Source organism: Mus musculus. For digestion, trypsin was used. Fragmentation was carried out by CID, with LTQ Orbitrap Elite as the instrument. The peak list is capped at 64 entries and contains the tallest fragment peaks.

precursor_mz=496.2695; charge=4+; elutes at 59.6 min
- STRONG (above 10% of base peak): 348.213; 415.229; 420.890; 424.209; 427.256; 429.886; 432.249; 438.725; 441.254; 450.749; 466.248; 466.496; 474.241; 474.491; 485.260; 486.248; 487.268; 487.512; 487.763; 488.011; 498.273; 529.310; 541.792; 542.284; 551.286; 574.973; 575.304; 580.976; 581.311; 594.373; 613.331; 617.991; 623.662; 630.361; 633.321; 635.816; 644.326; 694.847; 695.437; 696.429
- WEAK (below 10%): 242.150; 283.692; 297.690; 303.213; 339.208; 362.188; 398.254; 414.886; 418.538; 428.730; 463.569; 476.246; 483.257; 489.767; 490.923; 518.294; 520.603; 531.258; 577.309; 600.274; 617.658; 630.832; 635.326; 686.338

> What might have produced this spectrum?
#1 LQRPVTWNSAAQTPERK (prob. 0.99)

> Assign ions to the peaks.
b2+ (242.150), b5++ (297.690), y2+ (303.213), b6-H2O++ (339.208), b6++ (348.213), b3+ (398.254), y7++ (415.229), y11+++ (429.886), b7++ (441.254), y8++ (450.749), y12+++ (463.569), y9-H2O++ (485.260), b8++ (498.273), y4+ (529.310), b9++ (541.792), y10-H2O++ (542.284), y10++ (551.286), b10++ (577.309), y15+++ (580.976), y15+++ iso1 (581.311), b5+ (594.373), y5-NH3+ (613.331), y16+++ (623.662), y5+ (630.361), y11-H2O++ (635.326), y11-NH3++ (635.816), y11++ (644.326), y12-NH3++ (686.338), y12++ (694.847)

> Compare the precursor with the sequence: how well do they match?
The theoretical value, m/z 496.2696, yields a relative error of -0.2 ppm.